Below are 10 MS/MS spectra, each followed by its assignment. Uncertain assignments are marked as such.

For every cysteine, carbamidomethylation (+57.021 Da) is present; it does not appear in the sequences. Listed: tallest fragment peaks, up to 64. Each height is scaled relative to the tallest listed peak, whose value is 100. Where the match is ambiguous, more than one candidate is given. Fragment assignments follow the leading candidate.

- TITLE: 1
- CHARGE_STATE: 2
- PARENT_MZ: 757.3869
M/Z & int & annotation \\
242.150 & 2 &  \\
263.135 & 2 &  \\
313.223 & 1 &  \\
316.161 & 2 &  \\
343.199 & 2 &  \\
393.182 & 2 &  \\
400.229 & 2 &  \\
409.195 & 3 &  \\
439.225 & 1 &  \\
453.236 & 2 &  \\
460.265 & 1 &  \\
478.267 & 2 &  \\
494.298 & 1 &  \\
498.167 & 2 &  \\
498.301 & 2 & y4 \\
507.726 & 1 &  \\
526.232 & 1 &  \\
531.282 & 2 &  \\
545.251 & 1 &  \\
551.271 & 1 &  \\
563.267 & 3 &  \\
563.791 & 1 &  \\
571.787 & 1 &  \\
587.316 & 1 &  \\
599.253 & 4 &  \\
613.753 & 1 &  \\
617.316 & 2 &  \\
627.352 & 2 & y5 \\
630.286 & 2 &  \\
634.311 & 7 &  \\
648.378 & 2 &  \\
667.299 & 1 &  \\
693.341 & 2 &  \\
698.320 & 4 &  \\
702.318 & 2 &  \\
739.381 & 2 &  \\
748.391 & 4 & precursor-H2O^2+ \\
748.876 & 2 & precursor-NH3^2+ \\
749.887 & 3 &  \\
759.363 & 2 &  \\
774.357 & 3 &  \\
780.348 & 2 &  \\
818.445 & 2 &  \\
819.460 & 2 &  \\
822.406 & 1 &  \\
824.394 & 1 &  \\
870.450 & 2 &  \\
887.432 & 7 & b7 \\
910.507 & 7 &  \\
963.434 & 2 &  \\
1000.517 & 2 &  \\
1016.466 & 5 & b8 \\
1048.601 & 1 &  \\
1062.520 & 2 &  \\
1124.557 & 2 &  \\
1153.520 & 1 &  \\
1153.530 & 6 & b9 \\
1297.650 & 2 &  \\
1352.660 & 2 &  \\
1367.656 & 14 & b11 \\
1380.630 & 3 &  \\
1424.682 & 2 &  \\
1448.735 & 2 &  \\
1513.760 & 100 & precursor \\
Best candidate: FRPEDELEHLTK
Probability: 0.35
Runners-up: another sequence or form [0.65]

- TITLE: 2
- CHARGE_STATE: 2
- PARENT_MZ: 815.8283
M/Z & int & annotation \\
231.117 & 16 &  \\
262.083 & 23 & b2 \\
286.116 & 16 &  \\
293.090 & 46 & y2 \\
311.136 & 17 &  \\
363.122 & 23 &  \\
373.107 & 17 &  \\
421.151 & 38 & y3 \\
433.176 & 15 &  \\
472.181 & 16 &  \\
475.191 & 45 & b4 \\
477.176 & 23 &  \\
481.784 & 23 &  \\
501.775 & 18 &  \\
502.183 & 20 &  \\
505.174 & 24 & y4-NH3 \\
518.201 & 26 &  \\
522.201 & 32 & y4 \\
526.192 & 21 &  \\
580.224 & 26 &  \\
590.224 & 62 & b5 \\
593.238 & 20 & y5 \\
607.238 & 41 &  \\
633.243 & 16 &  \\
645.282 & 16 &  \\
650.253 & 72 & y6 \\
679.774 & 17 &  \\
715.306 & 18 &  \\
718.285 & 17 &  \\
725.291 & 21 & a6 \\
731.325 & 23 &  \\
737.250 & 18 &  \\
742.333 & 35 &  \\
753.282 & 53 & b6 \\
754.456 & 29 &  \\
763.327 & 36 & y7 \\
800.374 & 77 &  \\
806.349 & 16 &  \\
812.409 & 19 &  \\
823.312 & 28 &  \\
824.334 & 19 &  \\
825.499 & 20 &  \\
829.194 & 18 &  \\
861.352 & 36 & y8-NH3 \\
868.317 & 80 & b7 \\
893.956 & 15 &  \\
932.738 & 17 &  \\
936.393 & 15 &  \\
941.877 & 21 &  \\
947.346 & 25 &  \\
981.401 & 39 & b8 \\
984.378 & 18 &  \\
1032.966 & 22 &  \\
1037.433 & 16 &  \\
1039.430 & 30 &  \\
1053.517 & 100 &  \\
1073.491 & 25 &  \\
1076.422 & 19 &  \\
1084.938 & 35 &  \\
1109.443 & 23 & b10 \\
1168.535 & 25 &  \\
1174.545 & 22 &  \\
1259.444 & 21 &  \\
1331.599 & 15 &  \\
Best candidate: TCNVDYDIGATQCN
Probability: 0.99
Mods: only the fixed ones
Monoisotopic mass: 1629.6399 Da
Precursor error: +1.3 ppm
Protein's organism: Homo sapiens
Termini: one end was not made by the enzyme

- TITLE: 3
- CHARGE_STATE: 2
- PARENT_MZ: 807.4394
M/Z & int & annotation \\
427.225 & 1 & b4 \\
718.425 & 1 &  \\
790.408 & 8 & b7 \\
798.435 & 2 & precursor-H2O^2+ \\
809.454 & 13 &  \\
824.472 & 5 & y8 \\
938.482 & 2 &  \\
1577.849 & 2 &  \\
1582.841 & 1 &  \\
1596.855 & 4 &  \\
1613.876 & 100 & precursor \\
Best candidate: LNQALLDLHALGSAR with a sodium ion in place of a proton (+21.982 Da); the site is not settled
Probability: 0.40
Runners-up: another sequence or form [0.60]

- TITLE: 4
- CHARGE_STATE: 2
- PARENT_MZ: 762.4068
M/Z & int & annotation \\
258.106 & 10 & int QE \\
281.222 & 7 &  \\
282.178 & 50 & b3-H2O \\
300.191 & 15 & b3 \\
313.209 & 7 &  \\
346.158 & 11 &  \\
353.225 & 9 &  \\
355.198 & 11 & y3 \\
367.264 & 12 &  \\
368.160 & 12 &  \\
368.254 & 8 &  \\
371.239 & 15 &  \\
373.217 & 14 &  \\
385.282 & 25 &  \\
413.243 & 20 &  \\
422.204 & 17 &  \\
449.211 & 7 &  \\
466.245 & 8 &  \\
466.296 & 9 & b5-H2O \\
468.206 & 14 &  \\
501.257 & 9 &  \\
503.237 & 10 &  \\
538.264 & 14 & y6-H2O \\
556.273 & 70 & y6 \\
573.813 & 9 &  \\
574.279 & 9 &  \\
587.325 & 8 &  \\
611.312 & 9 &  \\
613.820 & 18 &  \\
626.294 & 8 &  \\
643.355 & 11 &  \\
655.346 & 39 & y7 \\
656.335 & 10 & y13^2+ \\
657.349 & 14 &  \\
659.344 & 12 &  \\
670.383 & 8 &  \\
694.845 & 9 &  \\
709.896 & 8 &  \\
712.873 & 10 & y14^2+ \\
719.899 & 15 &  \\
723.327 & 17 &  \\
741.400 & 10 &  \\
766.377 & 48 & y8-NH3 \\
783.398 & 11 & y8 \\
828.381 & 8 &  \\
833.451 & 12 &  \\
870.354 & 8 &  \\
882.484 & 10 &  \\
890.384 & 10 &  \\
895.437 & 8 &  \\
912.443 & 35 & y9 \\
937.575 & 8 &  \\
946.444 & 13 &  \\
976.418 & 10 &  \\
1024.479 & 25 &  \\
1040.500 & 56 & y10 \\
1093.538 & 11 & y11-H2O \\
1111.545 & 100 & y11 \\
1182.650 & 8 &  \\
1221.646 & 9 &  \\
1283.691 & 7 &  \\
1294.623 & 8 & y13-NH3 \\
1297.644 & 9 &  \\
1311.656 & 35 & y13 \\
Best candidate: VLSLAQEQVGGSPE(-18.01)K
Probability: 0.75
Runners-up: VLSLAQEQVGGS(-18.01)PEK [0.10]; another sequence or form [0.15]
Too few site-determining ions to place the modification firmly.

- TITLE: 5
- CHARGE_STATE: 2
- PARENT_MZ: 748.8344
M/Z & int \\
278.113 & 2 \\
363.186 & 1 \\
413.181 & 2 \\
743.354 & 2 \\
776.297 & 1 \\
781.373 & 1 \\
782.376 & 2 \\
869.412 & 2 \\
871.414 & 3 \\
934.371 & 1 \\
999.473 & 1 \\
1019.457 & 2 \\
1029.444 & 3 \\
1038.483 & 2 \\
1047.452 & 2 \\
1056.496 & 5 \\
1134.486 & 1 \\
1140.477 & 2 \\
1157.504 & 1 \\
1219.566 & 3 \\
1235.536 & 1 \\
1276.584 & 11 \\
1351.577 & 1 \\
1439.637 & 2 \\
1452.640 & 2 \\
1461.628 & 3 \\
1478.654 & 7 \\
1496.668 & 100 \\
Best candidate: unknown

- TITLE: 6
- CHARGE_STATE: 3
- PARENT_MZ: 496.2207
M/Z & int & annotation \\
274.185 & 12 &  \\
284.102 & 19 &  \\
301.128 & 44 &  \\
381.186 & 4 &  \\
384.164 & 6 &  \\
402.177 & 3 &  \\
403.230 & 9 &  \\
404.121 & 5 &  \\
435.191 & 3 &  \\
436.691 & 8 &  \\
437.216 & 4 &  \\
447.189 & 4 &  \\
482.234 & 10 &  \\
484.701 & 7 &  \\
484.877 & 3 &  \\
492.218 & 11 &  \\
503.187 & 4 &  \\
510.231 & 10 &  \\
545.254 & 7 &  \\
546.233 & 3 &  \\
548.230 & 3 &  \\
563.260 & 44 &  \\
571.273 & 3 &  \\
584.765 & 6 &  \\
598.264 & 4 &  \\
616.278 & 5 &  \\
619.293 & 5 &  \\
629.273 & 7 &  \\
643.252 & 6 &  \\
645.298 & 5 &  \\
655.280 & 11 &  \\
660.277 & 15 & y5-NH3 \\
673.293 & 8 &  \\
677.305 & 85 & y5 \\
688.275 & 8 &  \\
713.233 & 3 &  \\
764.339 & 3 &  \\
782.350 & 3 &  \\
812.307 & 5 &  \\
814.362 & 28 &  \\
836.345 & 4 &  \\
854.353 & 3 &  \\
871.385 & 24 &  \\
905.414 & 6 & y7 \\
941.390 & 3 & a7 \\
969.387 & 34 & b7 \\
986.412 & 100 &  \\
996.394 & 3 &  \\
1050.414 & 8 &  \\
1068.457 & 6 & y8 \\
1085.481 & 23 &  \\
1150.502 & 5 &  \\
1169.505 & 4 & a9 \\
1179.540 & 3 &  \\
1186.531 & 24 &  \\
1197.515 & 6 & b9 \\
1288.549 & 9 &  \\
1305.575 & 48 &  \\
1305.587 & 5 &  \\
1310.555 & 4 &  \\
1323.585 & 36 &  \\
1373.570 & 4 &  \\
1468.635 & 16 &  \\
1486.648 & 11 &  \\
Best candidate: CTRYIDCDLNR at M+1
Probability: 0.75
Runners-up: another sequence or form [0.25]

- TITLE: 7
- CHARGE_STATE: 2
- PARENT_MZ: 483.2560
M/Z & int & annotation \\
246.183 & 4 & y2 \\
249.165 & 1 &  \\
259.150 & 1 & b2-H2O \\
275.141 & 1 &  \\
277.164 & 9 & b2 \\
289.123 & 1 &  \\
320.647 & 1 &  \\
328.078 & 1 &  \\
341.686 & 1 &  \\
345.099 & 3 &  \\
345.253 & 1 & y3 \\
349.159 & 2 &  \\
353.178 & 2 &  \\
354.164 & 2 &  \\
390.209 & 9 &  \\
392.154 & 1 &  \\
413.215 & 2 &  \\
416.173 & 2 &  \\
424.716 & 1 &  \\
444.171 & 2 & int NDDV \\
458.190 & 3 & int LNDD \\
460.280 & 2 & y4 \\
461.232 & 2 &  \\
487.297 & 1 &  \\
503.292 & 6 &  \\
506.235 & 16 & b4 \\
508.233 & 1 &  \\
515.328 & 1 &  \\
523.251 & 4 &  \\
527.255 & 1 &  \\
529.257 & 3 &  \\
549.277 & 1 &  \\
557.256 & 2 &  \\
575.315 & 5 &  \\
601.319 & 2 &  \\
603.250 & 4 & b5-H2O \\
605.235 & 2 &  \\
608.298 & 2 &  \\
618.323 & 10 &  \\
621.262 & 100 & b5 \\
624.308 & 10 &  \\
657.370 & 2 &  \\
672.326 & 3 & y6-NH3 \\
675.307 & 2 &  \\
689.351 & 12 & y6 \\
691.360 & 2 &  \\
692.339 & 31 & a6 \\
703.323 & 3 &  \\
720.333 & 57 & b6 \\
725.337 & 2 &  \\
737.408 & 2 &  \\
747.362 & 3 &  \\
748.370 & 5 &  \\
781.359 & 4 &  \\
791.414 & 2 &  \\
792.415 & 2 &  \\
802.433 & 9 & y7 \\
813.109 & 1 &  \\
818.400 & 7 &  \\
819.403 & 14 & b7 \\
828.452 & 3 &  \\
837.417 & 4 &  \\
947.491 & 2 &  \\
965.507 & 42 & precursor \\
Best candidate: (+26.02)-HLNDDVVK
Probability: 0.85
Runners-up: another sequence or form [0.15]
Mods: an acetaldehyde adduct on the N-terminus
Monoisotopic mass: 964.4978 Da
Precursor error: -0.4 ppm
Protein's organism: Homo sapiens

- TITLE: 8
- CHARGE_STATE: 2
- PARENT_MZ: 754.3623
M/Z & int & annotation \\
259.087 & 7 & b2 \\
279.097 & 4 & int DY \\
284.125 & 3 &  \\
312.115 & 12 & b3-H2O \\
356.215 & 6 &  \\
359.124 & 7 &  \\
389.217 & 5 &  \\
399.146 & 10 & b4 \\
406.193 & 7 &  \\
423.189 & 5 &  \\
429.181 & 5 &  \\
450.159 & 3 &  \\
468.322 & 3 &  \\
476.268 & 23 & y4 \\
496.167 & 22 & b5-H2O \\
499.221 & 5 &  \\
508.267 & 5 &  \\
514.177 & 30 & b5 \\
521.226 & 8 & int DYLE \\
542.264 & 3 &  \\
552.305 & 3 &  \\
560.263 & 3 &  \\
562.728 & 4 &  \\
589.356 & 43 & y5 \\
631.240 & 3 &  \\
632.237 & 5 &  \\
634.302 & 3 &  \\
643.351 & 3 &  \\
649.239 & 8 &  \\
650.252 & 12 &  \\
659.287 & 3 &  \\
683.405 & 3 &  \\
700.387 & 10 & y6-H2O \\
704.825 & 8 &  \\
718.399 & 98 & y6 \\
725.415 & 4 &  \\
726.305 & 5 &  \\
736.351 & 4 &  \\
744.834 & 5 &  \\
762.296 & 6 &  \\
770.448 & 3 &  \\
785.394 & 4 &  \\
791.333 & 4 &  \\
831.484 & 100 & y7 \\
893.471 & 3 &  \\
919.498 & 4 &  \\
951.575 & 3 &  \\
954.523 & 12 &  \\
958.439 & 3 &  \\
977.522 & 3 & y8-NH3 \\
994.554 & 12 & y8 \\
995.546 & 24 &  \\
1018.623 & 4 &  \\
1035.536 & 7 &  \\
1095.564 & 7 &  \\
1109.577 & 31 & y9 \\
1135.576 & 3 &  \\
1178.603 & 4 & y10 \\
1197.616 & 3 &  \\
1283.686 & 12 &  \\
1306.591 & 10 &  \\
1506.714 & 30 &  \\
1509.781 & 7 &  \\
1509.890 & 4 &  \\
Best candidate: EEAS(-18.01)DYLELDTIK
Probability: 0.75
Runners-up: E(-18.01)EASDYLELDTIK [0.05]; EE(-18.01)ASDYLELDTIK [0.05]; another sequence or form [0.15]
Too few site-determining ions to place the modification firmly.
Protein's organism: Homo sapiens

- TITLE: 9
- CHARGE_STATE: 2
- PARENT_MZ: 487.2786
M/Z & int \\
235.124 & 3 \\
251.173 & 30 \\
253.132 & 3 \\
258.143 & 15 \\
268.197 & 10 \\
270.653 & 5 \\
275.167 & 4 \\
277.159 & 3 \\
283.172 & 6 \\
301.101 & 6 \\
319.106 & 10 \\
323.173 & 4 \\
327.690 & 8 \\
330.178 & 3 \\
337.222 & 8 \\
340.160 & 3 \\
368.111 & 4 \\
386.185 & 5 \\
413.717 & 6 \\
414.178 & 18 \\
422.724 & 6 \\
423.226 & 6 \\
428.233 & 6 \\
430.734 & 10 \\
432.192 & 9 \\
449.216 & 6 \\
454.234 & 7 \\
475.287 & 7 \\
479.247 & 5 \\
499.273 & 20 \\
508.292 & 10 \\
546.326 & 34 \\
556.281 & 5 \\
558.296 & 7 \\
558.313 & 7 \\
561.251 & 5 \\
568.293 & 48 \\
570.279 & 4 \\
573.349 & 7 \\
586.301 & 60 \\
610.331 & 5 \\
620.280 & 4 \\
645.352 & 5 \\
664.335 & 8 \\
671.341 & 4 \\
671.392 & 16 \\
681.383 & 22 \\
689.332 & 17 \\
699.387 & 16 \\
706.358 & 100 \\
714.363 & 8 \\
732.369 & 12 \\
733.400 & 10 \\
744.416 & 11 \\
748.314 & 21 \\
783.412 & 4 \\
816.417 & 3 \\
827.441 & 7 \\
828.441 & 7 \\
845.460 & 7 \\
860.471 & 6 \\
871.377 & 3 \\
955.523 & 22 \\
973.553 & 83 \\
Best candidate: not identified

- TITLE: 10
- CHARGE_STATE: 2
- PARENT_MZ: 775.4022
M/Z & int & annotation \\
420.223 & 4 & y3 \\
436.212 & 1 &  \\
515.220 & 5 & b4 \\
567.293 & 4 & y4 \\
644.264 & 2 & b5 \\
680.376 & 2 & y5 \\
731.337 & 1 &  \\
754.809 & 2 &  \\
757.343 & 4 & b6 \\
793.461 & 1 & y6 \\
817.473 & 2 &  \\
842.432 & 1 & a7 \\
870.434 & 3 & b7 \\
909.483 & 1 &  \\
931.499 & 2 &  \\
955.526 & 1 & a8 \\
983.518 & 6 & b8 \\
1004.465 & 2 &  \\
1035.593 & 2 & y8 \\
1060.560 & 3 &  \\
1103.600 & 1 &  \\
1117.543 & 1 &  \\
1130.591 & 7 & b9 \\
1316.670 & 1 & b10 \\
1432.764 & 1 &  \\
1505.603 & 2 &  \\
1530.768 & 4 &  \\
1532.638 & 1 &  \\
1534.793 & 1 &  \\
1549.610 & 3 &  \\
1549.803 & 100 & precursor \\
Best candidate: RQDN(+0.98)EILIFWSK
Probability: 0.80
Runners-up: RQ(+0.98)DNEILIFWSK [0.15]
Too few site-determining ions to place the modification firmly.
Protein's organism: Homo sapiens

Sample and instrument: The sample analysed here came from Homo sapiens. The digestion used trypsin. MS/MS acquired on timsTOF Pro. Fragment m/z values are singly charged equivalents where a charge could be assigned, and as recorded otherwise.